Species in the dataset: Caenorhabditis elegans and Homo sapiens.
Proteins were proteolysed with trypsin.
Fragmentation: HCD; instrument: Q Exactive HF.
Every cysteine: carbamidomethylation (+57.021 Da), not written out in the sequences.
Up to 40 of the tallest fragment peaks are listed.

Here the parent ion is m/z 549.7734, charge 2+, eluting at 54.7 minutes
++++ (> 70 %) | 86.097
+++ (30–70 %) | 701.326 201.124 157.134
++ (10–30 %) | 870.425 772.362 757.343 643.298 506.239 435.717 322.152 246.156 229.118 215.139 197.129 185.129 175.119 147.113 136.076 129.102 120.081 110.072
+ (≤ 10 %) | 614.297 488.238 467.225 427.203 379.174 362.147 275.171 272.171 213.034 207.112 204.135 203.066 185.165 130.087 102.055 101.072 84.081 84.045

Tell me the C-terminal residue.
Arginine, R.

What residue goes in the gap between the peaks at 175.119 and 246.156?
Gap 71.037: alanine (A), residue mass 71.037.

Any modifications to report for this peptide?
No modification to report.

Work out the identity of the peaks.
m/z 175.119: y1 +R
m/z 246.156: y2 +A
m/z 506.239: y4 +ME
m/z 643.298: y5 +H
m/z 322.152: y5++
m/z 757.343: y6 +N
m/z 379.174: y6++
m/z 870.425: y7 +L
m/z 435.717: y7++
m/z 229.118: b2 +DI
m/z 201.124: a2
m/z 84.045: immonium E-H2O
m/z 86.097: immonium L/I
m/z 102.055: immonium E
m/z 110.072: immonium H

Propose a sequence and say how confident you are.
DILNHMEAR, probability 99%